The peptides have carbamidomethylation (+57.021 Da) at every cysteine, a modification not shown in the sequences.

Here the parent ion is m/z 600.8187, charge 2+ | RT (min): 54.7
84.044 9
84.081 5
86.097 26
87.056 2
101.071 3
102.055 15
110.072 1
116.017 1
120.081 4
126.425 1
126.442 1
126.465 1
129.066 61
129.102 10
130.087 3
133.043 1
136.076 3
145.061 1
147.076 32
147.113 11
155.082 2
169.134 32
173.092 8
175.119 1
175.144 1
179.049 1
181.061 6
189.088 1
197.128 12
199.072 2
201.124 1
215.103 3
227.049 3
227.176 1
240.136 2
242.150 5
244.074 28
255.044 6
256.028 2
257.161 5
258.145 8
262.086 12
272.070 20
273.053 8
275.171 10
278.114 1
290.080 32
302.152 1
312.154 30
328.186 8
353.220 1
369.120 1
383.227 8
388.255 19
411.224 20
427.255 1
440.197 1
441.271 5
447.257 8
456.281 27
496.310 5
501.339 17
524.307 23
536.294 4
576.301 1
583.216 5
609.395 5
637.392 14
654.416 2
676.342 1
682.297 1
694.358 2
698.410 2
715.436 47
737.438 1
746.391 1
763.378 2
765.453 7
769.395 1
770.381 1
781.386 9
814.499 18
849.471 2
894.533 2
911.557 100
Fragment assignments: {"imm. E-H2O": 84.044, "imm. K-NH3": 84.081, "imm. L/I": 86.097, "imm. Q": 101.071, "a1": 102.055, "y1-H2O": 129.102, "y1-NH3": 130.087, "imm. C(cam)": 133.043, "y1": 147.113, "int. PV-CO": 169.134, "int. PV": 197.128, "int. VD": 215.103, "int. LL": 227.176, "int. LQ": 242.150, "y2-H2O": 257.161, "y2-NH3": 258.145, "a2": 262.086, "b2-H2O": 272.070, "y2": 275.171, "b2": 290.080, "int. PVD": 312.154, "int. DVL": 328.186, "b3-H2O": 369.120, "y3": 388.255, "int. PVDV": 411.224, "int. VDVL": 427.255, "int. DVLL": 441.271, "y8++": 456.281, "y4": 501.339, "int. PVDVL": 524.307, "y9++": 536.294, "b5-H2O": 583.216, "int. PVDVLL": 637.392, "y6-NH3": 698.410, "y6": 715.436, "y7": 814.499, "y8-NH3": 894.533, "y8": 911.557}
Sequence: ECPVDVLLQK, probability 99%
Modifications: only the fixed ones
Chemical formula: C52H89N13O17S
Theoretical neutral mass: 1199.6220 Da
Intensity explained: 70%
Bonds covered: 8 of 9
Protein match: Pentafunctional AROM polypeptide (SMACR_02366, A0A8S8ZL03)
Measured neutral mass: 1199.623 Da
Residues the ladder does not order: D5-V6

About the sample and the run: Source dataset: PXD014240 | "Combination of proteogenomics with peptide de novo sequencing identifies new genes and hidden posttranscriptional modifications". Origin (species): Sordaria macrospora. Experimental condition: strain: R19027 (wild type); genotype: wild type; genome: PRJNA391581; material: mycelium; time: 7 days; medium: BMM liquid medium; method: trypsin digestion, pH 8. Protein digestion was performed with trypsin.